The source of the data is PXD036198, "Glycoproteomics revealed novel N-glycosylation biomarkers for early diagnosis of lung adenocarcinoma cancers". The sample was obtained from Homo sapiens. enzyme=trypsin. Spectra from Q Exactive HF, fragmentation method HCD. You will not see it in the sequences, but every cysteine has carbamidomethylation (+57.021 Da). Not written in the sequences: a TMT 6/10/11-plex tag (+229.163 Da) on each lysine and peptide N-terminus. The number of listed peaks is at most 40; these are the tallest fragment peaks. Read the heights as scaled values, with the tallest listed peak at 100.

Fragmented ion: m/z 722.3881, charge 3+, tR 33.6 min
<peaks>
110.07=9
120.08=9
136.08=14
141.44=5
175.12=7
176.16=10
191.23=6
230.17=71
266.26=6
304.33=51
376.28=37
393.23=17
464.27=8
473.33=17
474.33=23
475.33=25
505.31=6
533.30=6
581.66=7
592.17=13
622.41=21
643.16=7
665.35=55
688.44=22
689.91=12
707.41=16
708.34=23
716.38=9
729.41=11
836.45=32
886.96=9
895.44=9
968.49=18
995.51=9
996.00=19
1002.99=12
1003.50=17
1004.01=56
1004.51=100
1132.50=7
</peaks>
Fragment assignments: 120.08 immonium F, 136.08 immonium Y, 230.17 tag ion, 376.28 y1+, 393.23 b1+, 464.27 b2+, 505.31 y2+, 533.30 b5++, 707.41 y4+, 708.34 b4+, 836.45 y5+
Peptide call: YAEDKFN(+0.98)ETTEK with an M+2 precursor
ID confidence: leaning, 80%
Competing matches: YAEDKFNETTEK with an M+3 precursor (doubtful, 10%)
Taxon: Homo sapiens
Observed mass: 2164.142 Da (M+2 peak)